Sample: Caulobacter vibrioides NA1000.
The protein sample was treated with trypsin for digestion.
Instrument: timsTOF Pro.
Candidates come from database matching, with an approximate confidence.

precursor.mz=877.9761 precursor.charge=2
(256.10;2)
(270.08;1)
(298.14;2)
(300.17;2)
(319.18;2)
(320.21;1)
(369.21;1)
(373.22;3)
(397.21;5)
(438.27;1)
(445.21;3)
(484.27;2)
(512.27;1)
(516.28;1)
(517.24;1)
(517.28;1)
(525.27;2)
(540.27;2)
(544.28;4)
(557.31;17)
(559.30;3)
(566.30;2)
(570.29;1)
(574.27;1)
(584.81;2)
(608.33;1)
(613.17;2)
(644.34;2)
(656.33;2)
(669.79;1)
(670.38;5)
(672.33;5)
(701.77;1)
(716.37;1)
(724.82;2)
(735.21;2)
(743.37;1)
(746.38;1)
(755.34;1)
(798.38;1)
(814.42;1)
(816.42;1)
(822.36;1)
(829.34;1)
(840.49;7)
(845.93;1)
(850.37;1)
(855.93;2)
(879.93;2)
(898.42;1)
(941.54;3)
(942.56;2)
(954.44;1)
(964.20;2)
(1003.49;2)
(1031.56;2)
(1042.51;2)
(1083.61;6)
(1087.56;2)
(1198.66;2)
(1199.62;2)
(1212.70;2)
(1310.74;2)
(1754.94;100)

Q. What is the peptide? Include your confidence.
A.
* FPEAVQAATGLLPSTPR	very high

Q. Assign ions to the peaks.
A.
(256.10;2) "unknown"
(270.08;1) "unknown"
(298.14;2) "int PEA"
(300.17;2) "unknown"
(319.18;2) "unknown"
(320.21;1) "unknown"
(369.21;1) "unknown"
(373.22;3) "y3"
(397.21;5) "int PEAV"
(438.27;1) "unknown"
(445.21;3) "b4"
(484.27;2) "unknown"
(512.27;1) "unknown"
(516.28;1) "a5"
(517.24;1) "unknown"
(517.28;1) "unknown"
(525.27;2) "int PEAVQ"
(540.27;2) "y5-17"
(544.28;4) "b5"
(557.31;17) "y5"
(559.30;3) "unknown"
(566.30;2) "unknown"
(570.29;1) "unknown"
(574.27;1) "unknown"
(584.81;2) "unknown"
(608.33;1) "unknown"
(613.17;2) "unknown"
(644.34;2) "a6"
(656.33;2) "unknown"
(669.79;1) "unknown"
(670.38;5) "y6"
(672.33;5) "b6"
(701.77;1) "unknown"
(716.37;1) "unknown"
(724.82;2) "unknown"
(735.21;2) "unknown"
(743.37;1) "b7"
(746.38;1) "unknown"
(755.34;1) "unknown"
(798.38;1) "unknown"
(814.42;1) "b8"
(816.42;1) "unknown"
(822.36;1) "unknown"
(829.34;1) "unknown"
(840.49;7) "y8"
(845.93;1) "unknown"
(850.37;1) "unknown"
(855.93;2) "unknown"
(879.93;2) "unknown"
(898.42;1) "b9-17"
(941.54;3) "y9"
(942.56;2) "unknown"
(954.44;1) "unknown"
(964.20;2) "unknown"
(1003.49;2) "unknown"
(1031.56;2) "unknown"
(1042.51;2) "unknown"
(1083.61;6) "y11"
(1087.56;2) "unknown"
(1198.66;2) "b12"
(1199.62;2) "unknown"
(1212.70;2) "unknown"
(1310.74;2) "y13"
(1754.94;100) "precursor"

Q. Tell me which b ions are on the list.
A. b4, b5, b6, b7, b8 and b12.

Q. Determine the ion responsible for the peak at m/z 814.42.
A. The identity of the m/z 814.42 peak is b8: the first 8 residues (FPEAVQAA), charge 1+.

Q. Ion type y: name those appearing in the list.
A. y3, y5, y6, y8, y9, y11 and y13.